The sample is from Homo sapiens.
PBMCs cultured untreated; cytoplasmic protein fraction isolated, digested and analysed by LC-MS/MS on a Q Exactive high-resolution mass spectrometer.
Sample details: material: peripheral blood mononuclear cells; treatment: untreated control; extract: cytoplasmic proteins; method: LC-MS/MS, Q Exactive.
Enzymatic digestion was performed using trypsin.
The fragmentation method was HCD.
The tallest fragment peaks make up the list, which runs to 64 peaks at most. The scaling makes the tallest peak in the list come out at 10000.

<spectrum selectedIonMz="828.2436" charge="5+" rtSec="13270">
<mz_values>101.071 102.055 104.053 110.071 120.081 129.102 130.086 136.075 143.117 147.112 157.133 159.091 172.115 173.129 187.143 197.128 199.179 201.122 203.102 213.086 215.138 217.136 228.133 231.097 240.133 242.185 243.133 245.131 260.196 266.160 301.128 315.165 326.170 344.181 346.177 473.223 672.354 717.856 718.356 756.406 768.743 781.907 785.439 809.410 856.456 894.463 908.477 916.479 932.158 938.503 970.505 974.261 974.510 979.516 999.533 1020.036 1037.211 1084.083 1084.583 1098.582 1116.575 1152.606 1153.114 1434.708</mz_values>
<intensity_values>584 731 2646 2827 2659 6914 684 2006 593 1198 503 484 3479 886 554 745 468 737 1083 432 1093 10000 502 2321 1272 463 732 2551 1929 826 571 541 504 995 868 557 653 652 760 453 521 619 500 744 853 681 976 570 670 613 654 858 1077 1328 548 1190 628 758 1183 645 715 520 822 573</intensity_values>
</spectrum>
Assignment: MLTELEKALNSIIDVYHKYSLIKGNFHAVYRDDLK (very high, 99%)
Modified residues: none | Chemical formula: C189H298N48O54S | Calculated monoisotopic mass: 4136.1769 Da | Explained intensity: 81% | Bond coverage: 17 of 34 | Neutral mass: 4136.182 Da | Order not shown by the fragments: M1-L2, E4-A8, L9-I12, D14-Y16, S20-I22, G24-F26, Y30-D33
Peak identities: immonium E (102.055) | immonium M (104.053) | immonium H (110.071) | immonium F (120.081) | y1-H2O (129.102) | y1-NH3 (130.086) | immonium Y (136.075) | y1 (147.112) | internal-SI-CO (173.129) | internal-LT-CO (187.143) | internal-LT-H2O (197.128) | internal-SI (201.122) | internal-TE-CO (203.102) | internal-TE-H2O (213.086) | internal-LT (215.138) | a2 (217.136) | internal-LN (228.133) | internal-TE (231.097) | y2-H2O (242.185) | internal-EL (243.133) | b2 (245.131) | y2 (260.196) | internal-HK (266.160) | internal-YH (301.128) | y5-NH3 2+ (315.165) | internal-LTE-H2O (326.170) | internal-LTE (344.181) | b3 (346.177) | y4-NH3 (473.223) | y12 2+ (717.856) | y12 2+ iso1 (718.356) | y19 3+ (768.743) | y13 2+ (781.907) | y6 (809.410) | y22 3+ (894.463) | y7 (908.477) | b8 (916.479) | y23 3+ (932.158) | y16 2+ (938.503) | y8 (979.516) | y17 2+ (1020.036) | y18 2+ (1084.083) | y18 2+ iso1 (1084.583) | y9 (1116.575) | y19 2+ (1152.606) | y19 2+ iso1 (1153.114) | y12 (1434.708)